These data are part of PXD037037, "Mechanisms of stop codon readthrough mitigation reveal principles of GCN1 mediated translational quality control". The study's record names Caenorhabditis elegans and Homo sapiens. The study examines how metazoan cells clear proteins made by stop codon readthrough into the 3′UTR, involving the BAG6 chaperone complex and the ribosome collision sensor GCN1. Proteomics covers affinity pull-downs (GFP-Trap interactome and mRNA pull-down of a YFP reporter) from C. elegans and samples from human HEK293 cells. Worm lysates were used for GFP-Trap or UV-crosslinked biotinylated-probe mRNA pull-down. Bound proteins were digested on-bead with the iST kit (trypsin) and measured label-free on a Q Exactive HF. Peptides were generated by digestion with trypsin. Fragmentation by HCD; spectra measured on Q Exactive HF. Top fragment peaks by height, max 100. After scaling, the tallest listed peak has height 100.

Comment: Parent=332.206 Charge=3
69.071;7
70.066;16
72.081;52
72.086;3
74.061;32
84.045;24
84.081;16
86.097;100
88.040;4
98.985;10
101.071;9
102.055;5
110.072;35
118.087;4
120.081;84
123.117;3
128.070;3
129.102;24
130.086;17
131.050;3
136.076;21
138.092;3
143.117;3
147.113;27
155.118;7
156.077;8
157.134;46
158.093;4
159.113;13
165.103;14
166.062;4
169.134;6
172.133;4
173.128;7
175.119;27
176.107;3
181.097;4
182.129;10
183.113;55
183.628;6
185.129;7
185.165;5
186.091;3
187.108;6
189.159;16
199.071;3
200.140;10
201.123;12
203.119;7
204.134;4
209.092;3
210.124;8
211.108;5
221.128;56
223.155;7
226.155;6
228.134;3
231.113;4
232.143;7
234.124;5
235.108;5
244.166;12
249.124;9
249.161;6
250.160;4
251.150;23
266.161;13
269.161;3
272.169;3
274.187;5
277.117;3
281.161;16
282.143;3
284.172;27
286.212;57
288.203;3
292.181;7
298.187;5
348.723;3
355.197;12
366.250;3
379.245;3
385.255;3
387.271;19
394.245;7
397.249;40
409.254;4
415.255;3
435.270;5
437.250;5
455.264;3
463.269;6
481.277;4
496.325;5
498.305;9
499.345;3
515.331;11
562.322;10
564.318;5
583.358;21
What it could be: {"QVAISVLHK": "99%"}
Modified residues: none
Matched intensity: 37%
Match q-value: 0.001
Source protein: Valine--tRNA ligase (glp-4, Q9U1Q4)
Observed mass: 993.596 Da
Order not shown by the fragments: Q1-V2, V6-L7
Peak assignments:
- 147.113: y1
- 74.061: y1^2+
- 284.172: y2
- 496.325: y4
- 583.358: y5
- 292.181: y5^2+
- 348.723: y6^2+
- 228.134: b2
- 129.102: y1-H2O
- 130.086: y1-NH3
- 266.161: y2-H2O
- 379.245: y3-H2O
- 210.124: b2-H2O
- 211.108: b2-NH3
- 281.161: b3-H2O
- 282.143: b3-NH3
- 394.245: b4-H2O
- 481.277: b5-H2O
- 101.071: a1
- 200.140: a2
- 437.250: internal SVLH
- 72.081: Imm-V
- 84.045: Imm-Q-NH3
- 84.081: Imm-K-NH3
- 86.097: Imm-L/I
- 110.072: Imm-H